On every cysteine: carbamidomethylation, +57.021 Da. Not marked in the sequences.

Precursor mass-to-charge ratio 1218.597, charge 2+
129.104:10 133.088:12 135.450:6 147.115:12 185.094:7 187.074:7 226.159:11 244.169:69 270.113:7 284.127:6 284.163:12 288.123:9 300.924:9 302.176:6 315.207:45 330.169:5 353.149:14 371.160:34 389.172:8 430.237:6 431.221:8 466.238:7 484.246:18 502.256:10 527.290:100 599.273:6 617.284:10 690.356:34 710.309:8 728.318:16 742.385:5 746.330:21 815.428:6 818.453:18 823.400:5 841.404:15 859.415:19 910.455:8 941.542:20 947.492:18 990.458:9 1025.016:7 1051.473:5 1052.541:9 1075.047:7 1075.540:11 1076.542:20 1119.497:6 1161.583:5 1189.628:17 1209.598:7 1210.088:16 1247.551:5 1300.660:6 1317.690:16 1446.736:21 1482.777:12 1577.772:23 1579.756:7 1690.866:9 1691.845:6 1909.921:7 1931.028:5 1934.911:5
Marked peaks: y1-18 129.104 | y1 147.115 | b2 187.074 | y2-18 226.159 | y2 244.169 | b3-18 270.113 | int(PDA) 284.127 | b3 288.123 | y3 315.207 | int(TLD) 330.169 | b4-18 371.160 | b4 389.172 | y4 430.237 | int(TTLD) 431.221 | b5-18 484.246 | b5 502.256 | y5 527.290 | b6-18 599.273 | b6 617.284 | y6 690.356 | b7-18 728.318 | b7 746.330 | y7 818.453 | b8-18 841.404 | b8 859.415 | y15(2+) 910.455 | y8 947.492 | b9 990.458 | y18(2+) 1075.047 | y18(2+) 13C 1075.540 | y9 1076.542 | b10 1119.497 | y10 1189.628 | prec-18(2+) 1209.598 | prec-17(2+) 1210.088 | y11-17 1300.660 | y11 1317.690 | y12 1446.736 | y13 1577.772 | y14 1690.866
Sequences that fit:
1. DATTLDELMEQLEEKYPDAPK (confidence 99%)
Modifications: none
Calculated monoisotopic mass: 2435.1414 Da
Precursor neutral mass: 2435.179 Da

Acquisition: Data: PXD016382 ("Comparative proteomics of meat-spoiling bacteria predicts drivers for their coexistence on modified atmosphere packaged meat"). Recorded for this sample: material: bacterial cells; medium: meat simulation medium; time: exponential growth phase. The digesting enzyme was trypsin. Acquisition details: instrument Q Exactive HF-X, fragmentation HCD.